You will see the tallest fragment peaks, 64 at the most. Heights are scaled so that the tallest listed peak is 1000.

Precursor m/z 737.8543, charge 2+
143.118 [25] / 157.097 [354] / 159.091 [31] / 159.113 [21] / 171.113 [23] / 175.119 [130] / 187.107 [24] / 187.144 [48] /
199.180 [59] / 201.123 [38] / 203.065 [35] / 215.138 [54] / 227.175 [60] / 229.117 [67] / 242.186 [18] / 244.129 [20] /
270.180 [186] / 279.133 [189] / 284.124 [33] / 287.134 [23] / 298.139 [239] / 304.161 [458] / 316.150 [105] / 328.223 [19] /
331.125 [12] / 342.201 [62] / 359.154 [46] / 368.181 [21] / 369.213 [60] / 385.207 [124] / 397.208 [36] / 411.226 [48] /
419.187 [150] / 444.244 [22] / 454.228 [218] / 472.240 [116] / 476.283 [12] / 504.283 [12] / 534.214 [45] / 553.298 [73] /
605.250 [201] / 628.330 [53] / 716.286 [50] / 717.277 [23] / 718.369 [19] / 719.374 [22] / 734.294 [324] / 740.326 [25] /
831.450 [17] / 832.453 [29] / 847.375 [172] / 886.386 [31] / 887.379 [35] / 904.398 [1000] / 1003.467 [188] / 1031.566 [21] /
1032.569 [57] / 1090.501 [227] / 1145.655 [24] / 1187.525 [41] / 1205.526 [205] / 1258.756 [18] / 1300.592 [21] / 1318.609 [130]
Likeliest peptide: (+43.01)-ILDSVGIEADDER (90%)
Matched intensity: 84%; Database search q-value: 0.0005; Neutral mass: 1473.694 Da; Order not fixed by the main ion series: none
Fragment annotation:
143.118 [25] <int(GI-CO)> / 157.097 [354] <b1> / 159.091 [31] <?> / 159.113 [21] <int(SV-CO)> / 171.113 [23] <int(GI)> / 175.119 [130] <y1> / 187.107 [24] <int(SV)> / 187.144 [48] <?> /
199.180 [59] <?> / 201.123 [38] <int(LD-CO)> / 203.065 [35] <int(DS)> / 215.138 [54] <?> / 227.175 [60] <?> / 229.117 [67] <int(LD)> / 242.186 [18] <a2> / 244.129 [20] <int(SVG)> /
270.180 [186] <b2> / 279.133 [189] <?> / 284.124 [33] <?> / 287.134 [23] <y2-NH3> / 298.139 [239] <int(LDS-H2O)> / 304.161 [458] <y2> / 316.150 [105] <int(LDS)> / 328.223 [19] <?> /
331.125 [12] <?> / 342.201 [62] <?> / 359.154 [46] <int(DSVG)> / 368.181 [21] <?> / 369.213 [60] <?> / 385.207 [124] <b3> / 397.208 [36] <?> / 411.226 [48] <?> /
419.187 [150] <y3> / 444.244 [22] <a4> / 454.228 [218] <b4-H2O> / 472.240 [116] <b4> / 476.283 [12] <?> / 504.283 [12] <?> / 534.214 [45] <y4> / 553.298 [73] <b5-H2O> /
605.250 [201] <y5> / 628.330 [53] <b6> / 716.286 [50] <y6-H2O> / 717.277 [23] <?> / 718.369 [19] <?> / 719.374 [22] <?> / 734.294 [324] <y6> / 740.326 [25] <?> /
831.450 [17] <?> / 832.453 [29] <?> / 847.375 [172] <y7> / 886.386 [31] <y8-H2O> / 887.379 [35] <y8-NH3> / 904.398 [1000] <y8> / 1003.467 [188] <y9> / 1031.566 [21] <?> /
1032.569 [57] <?> / 1090.501 [227] <y10> / 1145.655 [24] <?> / 1187.525 [41] <y11-H2O> / 1205.526 [205] <y11> / 1258.756 [18] <?> / 1300.592 [21] <b12> / 1318.609 [130] <y12>

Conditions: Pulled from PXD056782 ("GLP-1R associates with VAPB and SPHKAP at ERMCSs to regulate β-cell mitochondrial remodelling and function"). Organism(s): Rattus norvegicus. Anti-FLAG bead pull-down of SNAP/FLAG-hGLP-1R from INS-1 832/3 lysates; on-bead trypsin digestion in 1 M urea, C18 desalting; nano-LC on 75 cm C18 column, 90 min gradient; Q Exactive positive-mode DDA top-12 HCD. The sample: material: beta cell line (insulinoma cells); extract: anti-FLAG co-immunoprecipitate, on-bead tryptic digest. The proteins had been digested by trypsin. MS/MS on Q Exactive, fragmentation by HCD.